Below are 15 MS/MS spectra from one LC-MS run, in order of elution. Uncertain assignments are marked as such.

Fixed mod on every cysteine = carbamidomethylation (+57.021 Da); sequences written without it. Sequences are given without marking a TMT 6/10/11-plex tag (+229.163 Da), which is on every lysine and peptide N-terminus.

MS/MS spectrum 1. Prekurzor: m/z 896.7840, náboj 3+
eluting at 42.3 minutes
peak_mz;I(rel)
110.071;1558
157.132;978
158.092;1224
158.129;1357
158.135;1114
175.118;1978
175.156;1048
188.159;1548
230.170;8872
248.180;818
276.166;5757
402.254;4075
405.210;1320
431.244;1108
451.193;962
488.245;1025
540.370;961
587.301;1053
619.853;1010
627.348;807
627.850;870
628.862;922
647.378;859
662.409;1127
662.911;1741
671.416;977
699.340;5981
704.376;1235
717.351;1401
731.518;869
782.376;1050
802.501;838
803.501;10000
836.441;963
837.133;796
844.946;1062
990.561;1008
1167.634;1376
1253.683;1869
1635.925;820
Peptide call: TKDPTHDVKT(ph)PNT(ph)ETR as its M+1 isotope - 0.90
Theoretical neutral mass: 2686.3337 Da; Bond coverage: 5 of 15; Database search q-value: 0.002; Observed mass: 2687.330 Da (M+1 peak)
What each peak is:
110.071  imm. H
158.092  y1-17
175.118  y1
230.170  whole tag
276.166  y2
402.254  b3(2+)
405.210  y3
451.193  int(DPTH)
488.245  y4-98
627.348  b7(2+)
627.850  b7(2+) 13C
699.340  y6-98
803.501  b3
1253.683  b7

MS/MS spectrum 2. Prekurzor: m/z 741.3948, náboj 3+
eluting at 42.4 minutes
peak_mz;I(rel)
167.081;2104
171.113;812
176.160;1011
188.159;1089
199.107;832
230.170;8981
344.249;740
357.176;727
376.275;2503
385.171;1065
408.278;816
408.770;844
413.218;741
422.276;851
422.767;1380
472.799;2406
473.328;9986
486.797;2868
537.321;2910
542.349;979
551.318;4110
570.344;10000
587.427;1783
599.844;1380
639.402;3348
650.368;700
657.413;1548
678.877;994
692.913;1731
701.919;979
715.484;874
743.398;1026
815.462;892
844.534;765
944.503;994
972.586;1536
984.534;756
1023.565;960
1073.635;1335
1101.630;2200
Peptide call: KQQ(deam)QEPT(ph)GEPSPK - 0.75 / KQQQ(deam)EPT(ph)GEPSPK - 0.05 / KQ(deam)QQEPT(ph)GEPSPK - 0.05
Observed mass: 2221.163 Da
What each peak is (first sequence):
230.170  whole tag
376.275  y1
422.767  b3(2+)
473.328  y2
486.797  b4(2+)
542.349  y3-18
551.318  b5(2+)
587.427  b1
599.844  b6(2+)
639.402  y4-18
657.413  y4
715.484  b2
844.534  b3
972.586  b4
1023.565  y8-98
1073.635  a5
1101.630  b5

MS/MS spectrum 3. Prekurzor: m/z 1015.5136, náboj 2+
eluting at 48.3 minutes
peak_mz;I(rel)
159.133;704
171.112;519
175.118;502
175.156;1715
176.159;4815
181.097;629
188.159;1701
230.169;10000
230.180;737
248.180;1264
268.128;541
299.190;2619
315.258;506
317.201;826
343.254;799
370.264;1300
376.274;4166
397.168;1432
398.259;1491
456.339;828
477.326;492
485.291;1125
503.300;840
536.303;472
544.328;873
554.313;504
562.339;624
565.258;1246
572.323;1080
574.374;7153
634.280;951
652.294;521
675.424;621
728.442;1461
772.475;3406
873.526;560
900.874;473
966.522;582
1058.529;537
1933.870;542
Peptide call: S(ph)VSSPTSSNTPTPTK as its M+1 isotope - 0.90 / SVSS(ph)PTSSNTPTPTK as its M+1 isotope - 0.10
Same sequence; the site is what is uncertain.
Theoretical neutral mass: 2028.0182 Da; Bond coverage: 7 of 14; Observed mass: 2029.013 Da (M+1 peak)
What each peak is (first sequence):
230.169  whole tag
376.274  y1
397.168  b1
398.259  b2-98
477.326  y2
485.291  b3-98
565.258  b3-18
572.323  b4-98
574.374  y3
652.294  b4-18
675.424  y4
772.475  y5
873.526  y6
1058.529  b9-98

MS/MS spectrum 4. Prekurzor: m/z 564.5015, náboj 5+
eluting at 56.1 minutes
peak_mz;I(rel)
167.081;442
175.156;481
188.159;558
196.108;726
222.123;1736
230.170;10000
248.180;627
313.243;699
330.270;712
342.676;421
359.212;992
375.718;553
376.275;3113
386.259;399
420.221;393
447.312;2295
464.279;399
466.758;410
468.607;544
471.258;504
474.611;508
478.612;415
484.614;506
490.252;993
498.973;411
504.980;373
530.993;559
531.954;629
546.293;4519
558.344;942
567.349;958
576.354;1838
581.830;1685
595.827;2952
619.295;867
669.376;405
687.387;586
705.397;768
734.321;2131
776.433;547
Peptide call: EMEDKVTS(ph)PEKAEEAK as its M+1 isotope - 0.80 / EMEDKVT(ph)SPEKAEEAK as its M+1 isotope - 0.20
Same sequence; the site is what is uncertain.
Observed mass: 2817.471 Da (M+1 peak)
What each peak is (first sequence):
230.170  whole tag
359.212  b1
376.275  y1
447.312  y2
490.252  b2
546.293  b5(2+)
558.344  y3-18
567.349  y6(2+)
576.354  y3
595.827  b6(2+)
619.295  b3
687.387  y4-18
705.397  y4
734.321  b4
776.433  y5

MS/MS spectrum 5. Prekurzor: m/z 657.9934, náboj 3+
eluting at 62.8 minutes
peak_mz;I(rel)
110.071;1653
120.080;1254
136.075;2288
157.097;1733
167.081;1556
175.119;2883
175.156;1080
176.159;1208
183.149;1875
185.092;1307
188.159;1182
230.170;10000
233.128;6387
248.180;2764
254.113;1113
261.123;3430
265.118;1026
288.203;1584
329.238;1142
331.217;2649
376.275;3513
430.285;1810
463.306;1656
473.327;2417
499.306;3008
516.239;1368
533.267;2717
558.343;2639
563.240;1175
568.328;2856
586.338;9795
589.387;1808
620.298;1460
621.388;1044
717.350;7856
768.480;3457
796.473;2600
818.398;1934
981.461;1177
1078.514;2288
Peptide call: TVSS(ph)PIPYTPSPSSSR - 0.50 / TVS(ph)SPIPYTPSPSSSR - 0.50
Same sequence; the site is what is uncertain.
Observed mass: 1970.958 Da
What each peak is (first sequence):
136.075  imm. Y
157.097  int(PS-28)
167.081  int(PS-18)
175.119  y1
185.092  int(PS)
230.170  whole tag
233.128  int(PY-28)
261.123  int(PY)
265.118  int(YT)
331.217  b1
430.285  b2
499.306  b3-18
516.239  y5-17
533.267  y5
586.338  b4-98
620.298  y6
717.350  y7
796.473  b6-98
818.398  y8
981.461  y9
1078.514  y10

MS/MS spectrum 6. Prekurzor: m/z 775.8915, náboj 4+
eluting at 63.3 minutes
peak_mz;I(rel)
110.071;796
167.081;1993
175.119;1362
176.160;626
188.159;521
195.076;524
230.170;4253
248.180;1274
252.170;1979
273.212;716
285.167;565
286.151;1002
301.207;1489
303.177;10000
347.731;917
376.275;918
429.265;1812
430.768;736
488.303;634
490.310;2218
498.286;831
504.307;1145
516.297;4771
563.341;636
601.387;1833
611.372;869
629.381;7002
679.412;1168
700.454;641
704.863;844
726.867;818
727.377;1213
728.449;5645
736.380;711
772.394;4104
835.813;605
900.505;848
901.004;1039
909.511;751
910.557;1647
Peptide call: AQSLVIS(ph)PPAPS(ph)PRKT(ph)PVASDQR - 0.85 / other - 0.15
Theoretical neutral mass: 3099.5326 Da; Bond coverage: 8 of 22; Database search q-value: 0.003; Observed mass: 3099.537 Da
What each peak is:
175.119  y1
230.170  whole tag
273.212  a1
285.167  y2-18
286.151  y2-17
301.207  b1
303.177  y2
429.265  b2
488.303  a3
498.286  b3-18
516.297  b3
601.387  a4
611.372  b4-18
629.381  b4
700.454  a5
728.449  b5
772.394  y7
910.557  b7-98

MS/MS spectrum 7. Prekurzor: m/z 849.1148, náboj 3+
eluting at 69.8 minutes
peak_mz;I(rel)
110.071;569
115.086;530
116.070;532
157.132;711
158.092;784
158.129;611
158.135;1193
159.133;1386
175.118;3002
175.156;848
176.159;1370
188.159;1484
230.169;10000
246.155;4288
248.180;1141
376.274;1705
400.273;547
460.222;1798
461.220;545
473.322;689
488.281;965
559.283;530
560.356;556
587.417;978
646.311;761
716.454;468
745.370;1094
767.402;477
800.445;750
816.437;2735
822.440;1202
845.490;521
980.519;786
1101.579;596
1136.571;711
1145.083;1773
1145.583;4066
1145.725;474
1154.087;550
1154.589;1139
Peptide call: KEES(ph)LGKMEQELEAR as its M+1 isotope - 0.85 / other - 0.15
Theoretical neutral mass: 2543.3275 Da; Bond coverage: 3 of 14; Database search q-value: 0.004; Observed mass: 2544.323 Da (M+1 peak)
What each peak is:
158.092  y1-17
175.118  y1
230.169  whole tag
246.155  y2
488.281  y4

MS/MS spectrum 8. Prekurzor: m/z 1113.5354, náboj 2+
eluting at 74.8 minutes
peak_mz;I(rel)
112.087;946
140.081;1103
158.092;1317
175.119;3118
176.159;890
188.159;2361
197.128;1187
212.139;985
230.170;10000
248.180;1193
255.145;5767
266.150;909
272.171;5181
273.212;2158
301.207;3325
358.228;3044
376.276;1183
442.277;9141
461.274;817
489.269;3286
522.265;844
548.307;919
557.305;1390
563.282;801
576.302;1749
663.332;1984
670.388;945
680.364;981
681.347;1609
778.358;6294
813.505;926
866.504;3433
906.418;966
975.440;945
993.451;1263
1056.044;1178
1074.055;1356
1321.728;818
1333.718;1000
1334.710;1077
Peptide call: AGMSSNQSISS(ph)PVLDAVPR as its M+1 isotope - 0.70 / AGMSSNQSIS(ph)SPVLDAVPR as its M+1 isotope - 0.15 / AGMSSNQS(ph)ISSPVLDAVPR as its M+1 isotope - 0.05
Same sequence; the site is what is uncertain.
Observed mass: 2225.056 Da (M+1 peak)
What each peak is (first sequence):
112.087  imm. R-17
158.092  y1-17
175.119  y1
197.128  int(PV)
230.170  whole tag
255.145  y2-17
272.171  y2
273.212  a1
301.207  b1
358.228  b2
442.277  y4
461.274  a3
489.269  b3
548.307  a4
557.305  y5
576.302  b4
663.332  b5
670.388  y6
866.504  y8
975.440  b8-17

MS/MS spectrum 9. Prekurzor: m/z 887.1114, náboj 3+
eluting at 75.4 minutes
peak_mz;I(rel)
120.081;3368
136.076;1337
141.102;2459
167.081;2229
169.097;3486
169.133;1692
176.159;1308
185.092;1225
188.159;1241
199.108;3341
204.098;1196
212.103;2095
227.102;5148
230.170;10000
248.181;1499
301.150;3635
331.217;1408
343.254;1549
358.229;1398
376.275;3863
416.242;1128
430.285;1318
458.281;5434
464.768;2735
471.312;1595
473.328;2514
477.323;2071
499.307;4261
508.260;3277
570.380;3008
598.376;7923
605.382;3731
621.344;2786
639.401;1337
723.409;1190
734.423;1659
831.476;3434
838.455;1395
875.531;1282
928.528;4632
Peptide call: TVS(ph)VPSEGQFPEYPPEGATK as its M+1 isotope - 0.95
Theoretical neutral mass: 2657.3032 Da; Bond coverage: 8 of 19; Observed mass: 2658.312 Da (M+1 peak)
What each peak is:
120.081  imm. F
136.076  imm. Y
230.170  whole tag
331.217  b1
376.275  y1
416.242  y6(2+)
430.285  b2
464.768  y7(2+)
477.323  y2
499.307  b3-98
598.376  b4-98
605.382  y4
734.423  y5
831.476  y6
928.528  y7

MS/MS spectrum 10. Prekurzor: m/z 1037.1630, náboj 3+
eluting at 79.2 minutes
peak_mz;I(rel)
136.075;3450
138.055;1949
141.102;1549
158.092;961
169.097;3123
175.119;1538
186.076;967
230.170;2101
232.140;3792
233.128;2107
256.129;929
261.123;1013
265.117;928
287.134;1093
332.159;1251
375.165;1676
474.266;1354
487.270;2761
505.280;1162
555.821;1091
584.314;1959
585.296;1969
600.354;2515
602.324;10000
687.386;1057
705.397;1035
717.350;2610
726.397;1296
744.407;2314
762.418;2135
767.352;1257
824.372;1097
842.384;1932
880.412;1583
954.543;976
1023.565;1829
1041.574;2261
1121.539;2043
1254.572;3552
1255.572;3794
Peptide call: TSSISGPLSPAYTGQVPY(ph)NYN(deam)QLEGR - 0.70 / TSS(ph)ISGPLSPAYTGQVPYNYNQLEGR as its M+1 isotope - 0.05 / TS(ph)SISGPLSPAYTGQVPYNYNQLEGR as its M+1 isotope - 0.05 / other - 0.20
Observed mass: 3108.467 Da
What each peak is (first sequence):
136.075  imm. Y
141.102  int(PA-28)
158.092  y1-17
169.097  int(PA)
175.119  y1
230.170  whole tag
232.140  y2
256.129  int(SPA)
265.117  int(YT)
287.134  int(TGQ)
332.159  int(PAY)
474.266  y4
487.270  b3-18
505.280  b3
584.314  y5-18
585.296  y5-17
600.354  b4-18
602.324  y5
687.386  b5-18
705.397  b5
717.350  y6
744.407  b6-18
762.418  b6
880.412  y7
954.543  b8-18
1041.574  b9-18

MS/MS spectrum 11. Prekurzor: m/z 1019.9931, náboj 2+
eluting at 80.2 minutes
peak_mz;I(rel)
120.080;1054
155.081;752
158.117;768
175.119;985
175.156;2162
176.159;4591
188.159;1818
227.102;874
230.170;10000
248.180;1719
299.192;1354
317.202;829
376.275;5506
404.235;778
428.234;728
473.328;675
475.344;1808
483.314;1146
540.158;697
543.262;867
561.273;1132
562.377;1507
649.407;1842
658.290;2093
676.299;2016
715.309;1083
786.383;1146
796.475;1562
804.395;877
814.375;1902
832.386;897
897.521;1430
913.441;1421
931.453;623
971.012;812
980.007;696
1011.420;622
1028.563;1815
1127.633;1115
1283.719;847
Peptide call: S(ph)EDDGVVMTFSSVK - 0.99
Theoretical neutral mass: 2037.9736 Da; Bond coverage: 9 of 13; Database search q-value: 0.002; Observed mass: 2037.972 Da
What each peak is:
120.080  imm. F
230.170  whole tag
376.275  y1
428.234  b2-98
475.344  y2
543.262  b3-98
562.377  y3
649.407  y4
658.290  b4-98
715.309  b5-98
796.475  y5
814.375  b6-98
897.521  y6
913.441  b7-98
971.012  prec-98(2+)
1011.420  b7
1028.563  y7
1127.633  y8
1283.719  y10

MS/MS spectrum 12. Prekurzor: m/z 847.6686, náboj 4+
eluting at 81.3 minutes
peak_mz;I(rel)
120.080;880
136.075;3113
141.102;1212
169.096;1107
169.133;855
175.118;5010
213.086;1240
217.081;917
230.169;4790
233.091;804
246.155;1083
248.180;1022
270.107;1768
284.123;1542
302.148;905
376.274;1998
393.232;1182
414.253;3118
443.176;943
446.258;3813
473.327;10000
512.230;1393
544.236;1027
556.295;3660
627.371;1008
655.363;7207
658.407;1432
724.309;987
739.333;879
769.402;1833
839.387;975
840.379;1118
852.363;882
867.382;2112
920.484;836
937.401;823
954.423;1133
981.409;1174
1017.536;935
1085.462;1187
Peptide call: EHSVSSSREVTSSVLPNDFFS(ph)TNPPK as its M+1 isotope - 0.10 / EHSVSSSREVTSS(ph)VLPNDFFSTNPPK as its M+1 isotope - 0.10 / EHSVSSSREVTS(ph)SVLPNDFFSTNPPK as its M+1 isotope - 0.10 / EHSVSSS(ph)REVTSSVLPNDFFSTNPPK as its M+1 isotope - 0.05 / other - 0.65
Same sequence; the site is what is uncertain.
Observed mass: 3386.645 Da (M+1 peak)
What each peak is (first sequence):
120.080  imm. F
230.169  whole tag
376.274  y1
393.232  y5(2+)
473.327  y2
769.402  b5

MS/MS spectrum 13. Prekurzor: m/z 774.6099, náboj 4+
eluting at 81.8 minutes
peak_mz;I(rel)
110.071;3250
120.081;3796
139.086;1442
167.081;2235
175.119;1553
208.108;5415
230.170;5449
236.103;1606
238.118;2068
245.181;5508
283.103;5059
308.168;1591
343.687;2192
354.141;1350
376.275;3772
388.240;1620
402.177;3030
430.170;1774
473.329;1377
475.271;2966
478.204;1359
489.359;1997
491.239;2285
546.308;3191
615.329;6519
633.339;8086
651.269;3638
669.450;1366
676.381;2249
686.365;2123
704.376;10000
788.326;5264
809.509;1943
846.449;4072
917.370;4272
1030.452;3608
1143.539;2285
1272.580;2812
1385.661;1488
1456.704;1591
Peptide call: SASASAAASS(ph)PAGGGAEALELLEHCGVCR - 0.90 / SASASAAAS(ph)SPAGGGAEALELLEHCGVCR - 0.10
Same sequence; the site is what is uncertain.
Theoretical neutral mass: 3094.4052 Da; Bond coverage: 16 of 28; Observed mass: 3094.410 Da
What each peak is (first sequence):
110.071  imm. H
175.119  y1
230.170  whole tag
388.240  b2
475.271  b3
491.239  y4
546.308  b4
615.329  b5-18
633.339  b5
651.269  y5
676.381  a6
686.365  b6-18
704.376  b6
788.326  y6
846.449  b8
917.370  y7
1030.452  y8
1143.539  y9
1272.580  y10
1385.661  y11
1456.704  y12

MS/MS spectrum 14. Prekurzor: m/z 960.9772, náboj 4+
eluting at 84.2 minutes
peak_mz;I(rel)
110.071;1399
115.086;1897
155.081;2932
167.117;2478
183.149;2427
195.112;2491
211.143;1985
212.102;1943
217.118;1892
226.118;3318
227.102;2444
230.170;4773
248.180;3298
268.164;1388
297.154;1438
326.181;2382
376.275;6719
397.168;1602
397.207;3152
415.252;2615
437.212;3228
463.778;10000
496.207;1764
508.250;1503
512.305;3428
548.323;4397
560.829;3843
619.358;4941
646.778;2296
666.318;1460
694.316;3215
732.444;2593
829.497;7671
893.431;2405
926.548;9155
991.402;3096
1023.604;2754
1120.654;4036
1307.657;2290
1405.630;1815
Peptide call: S(ph)PSHSGEPFGLPGLEPEPGGPQAGEPPPPLAGDK - 0.80 / other - 0.20
Observed mass: 3839.880 Da
What each peak is:
110.071  imm. H
155.081  int(PG)
167.117  int(PP-28)
183.149  int(LP-28)
195.112  int(PP)
211.143  int(LP)
212.102  int(PGG)
226.118  int(PQ)
227.102  int(EP)
230.170  whole tag
268.164  int(GLP)
297.154  int(PQA)
376.275  y1
397.168  b1
397.207  int(PGLE)
415.252  y6(2+)
437.212  int(PGGPQ)
463.778  y7(2+)
496.207  b7(2+)
508.250  int(PGGPQA)
512.305  y8(2+)
548.323  y3
560.829  y9(2+)
619.358  y4
646.778  b10(2+)
694.316  b11-18(2+)
732.444  y5
829.497  y6
893.431  b7-98
926.548  y7
991.402  b7
1023.604  y8
1120.654  y9
1307.657  b11-98
1405.630  b11

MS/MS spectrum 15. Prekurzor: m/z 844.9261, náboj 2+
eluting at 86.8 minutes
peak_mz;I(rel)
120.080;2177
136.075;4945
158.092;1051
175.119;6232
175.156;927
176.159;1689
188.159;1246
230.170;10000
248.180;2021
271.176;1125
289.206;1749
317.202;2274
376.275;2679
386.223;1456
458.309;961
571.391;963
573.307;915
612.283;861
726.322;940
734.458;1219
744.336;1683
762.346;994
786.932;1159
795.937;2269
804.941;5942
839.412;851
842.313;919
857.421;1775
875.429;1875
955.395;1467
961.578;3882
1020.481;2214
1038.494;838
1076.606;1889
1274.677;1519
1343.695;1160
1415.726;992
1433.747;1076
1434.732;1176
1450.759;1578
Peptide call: SS(ph)EDNLYLAVLR - 0.99
Theoretical neutral mass: 1687.8385 Da; Bond coverage: 8 of 11; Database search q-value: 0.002; Observed mass: 1687.838 Da
What each peak is:
136.075  imm. Y
158.092  y1-17
175.119  y1
230.170  whole tag
271.176  y2-17
289.206  a1
317.202  b1
386.223  b2-98
458.309  y4
571.391  y5
734.458  y6
744.336  b5-98
795.937  prec-98(2+)
842.313  b5
857.421  b6-98
955.395  b6
961.578  y8
1020.481  b7-98
1076.606  y9
1274.677  y11-98

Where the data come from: Sample source (organism): Homo sapiens. Conditions of this sample: strain: KKU-213; material: biliary tract cancer cells; extract: IMAC phosphopeptide enrichment. Digestion of the proteins employed trypsin. The instrument was Q Exactive.